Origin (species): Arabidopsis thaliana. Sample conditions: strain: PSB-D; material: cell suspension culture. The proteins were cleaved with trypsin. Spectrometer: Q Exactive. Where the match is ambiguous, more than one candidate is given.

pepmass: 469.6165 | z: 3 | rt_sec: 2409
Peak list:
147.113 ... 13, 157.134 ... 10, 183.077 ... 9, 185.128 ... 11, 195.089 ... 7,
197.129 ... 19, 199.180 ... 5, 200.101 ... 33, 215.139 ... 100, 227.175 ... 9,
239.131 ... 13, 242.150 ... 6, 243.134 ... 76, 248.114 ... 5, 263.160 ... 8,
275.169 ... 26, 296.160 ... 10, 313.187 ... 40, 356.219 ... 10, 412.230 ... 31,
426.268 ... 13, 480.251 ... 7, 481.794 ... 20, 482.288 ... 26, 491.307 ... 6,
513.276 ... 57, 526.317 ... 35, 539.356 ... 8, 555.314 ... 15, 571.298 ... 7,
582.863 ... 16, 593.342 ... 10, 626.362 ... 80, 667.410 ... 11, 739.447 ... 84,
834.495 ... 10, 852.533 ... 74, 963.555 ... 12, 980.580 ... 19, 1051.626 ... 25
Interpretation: LEIAQLLLTHGAK, probability 0.99
Modifications: none | Share of listed intensity explained: 84% | Bonds covered: 9 of 12 | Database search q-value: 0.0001 | Source protein: Putative ankyrin (At2g03430, Q9ZQ79) | Residues: 129-141 | Protein's organism: Arabidopsis thaliana | Neutral mass: 1405.828 Da | Order not shown by the fragments: L1-E2, A4-Q5, G11-A12
Annotated peaks: {"215.139": "a2", "739.447": "y7", "626.362": "y6", "243.134": "b2", "852.533": "y8", "513.276": "y5", "313.187": "IAQ internal", "526.317": "y10++", "200.101": "AQ internal", "412.230": "y4", "275.169": "y3", "482.288": "y9-NH3++", "1051.626": "y10", "481.794": "y9-H2O++", "582.863": "y11++", "555.314": "b5", "147.113": "y1", "963.555": "y9-NH3", "185.128": "IA internal", "157.134": "IA-CO internal", "356.219": "b3", "227.175": "LL internal", "195.089": "HG internal", "242.150": "QL internal", "199.180": "LL-CO internal"}